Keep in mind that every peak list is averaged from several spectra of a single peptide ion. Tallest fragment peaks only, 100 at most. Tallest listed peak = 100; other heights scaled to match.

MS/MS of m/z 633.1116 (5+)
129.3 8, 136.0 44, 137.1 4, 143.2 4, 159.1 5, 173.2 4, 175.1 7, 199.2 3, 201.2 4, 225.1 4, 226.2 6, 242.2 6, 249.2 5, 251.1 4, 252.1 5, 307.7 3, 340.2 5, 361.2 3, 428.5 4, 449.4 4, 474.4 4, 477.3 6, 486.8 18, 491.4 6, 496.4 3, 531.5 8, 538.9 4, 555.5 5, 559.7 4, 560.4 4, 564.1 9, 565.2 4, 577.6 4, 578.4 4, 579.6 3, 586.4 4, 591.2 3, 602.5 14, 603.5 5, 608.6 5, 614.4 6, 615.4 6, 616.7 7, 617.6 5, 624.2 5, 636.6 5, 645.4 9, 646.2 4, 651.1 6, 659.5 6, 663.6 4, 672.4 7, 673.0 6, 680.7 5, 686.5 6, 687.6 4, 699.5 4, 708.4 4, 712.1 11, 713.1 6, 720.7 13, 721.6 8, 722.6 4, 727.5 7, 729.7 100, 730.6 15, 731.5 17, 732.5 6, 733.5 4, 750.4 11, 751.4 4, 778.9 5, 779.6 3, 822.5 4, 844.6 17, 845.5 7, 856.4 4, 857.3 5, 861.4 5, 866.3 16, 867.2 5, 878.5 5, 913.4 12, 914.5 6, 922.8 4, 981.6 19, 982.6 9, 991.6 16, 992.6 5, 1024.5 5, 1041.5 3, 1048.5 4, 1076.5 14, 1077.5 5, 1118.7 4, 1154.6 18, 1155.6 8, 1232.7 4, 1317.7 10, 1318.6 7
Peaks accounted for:
175.1 y1 +R
361.2 y3 +SV
474.4 y4 +L
531.5 y5 +G
602.5 y6 +A
731.5 y7 +E
844.6 y8 +L
981.6 y9 +H
1118.7 y10 +H
1232.7 y11 +N
729.7 y13++ +PQ[+0.9840]
242.2 b2 +LQ
991.6 b8
1154.6 b9 +Y
1317.7 b10 +Y
136.0 imm. Y
603.5 y6 M+1
732.5 y7 M+1
845.5 y8 M+1
982.6 y9 M+1
992.6 b8 M+1
1155.6 b9 M+1
1318.6 b10 M+1
Peptide: LQSFRDEDYYISSVPQ[+0.9840]NHHLEAGLSVR
Est. probability: 0.70
Runners-up: LQSFRDEDYYISSVPQN[+0.9840]HHLEAGLSVR (prob. 0.15); LQ[+0.9840]SFRDEDYYISSVPQNHHLEAGLSVR (prob. 0.10)
The peaks do not settle the modification site.

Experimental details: Biological source: Zea mays. The experiment used HCD for fragmentation. Expect fragment mass errors of up to 0.5 m/z.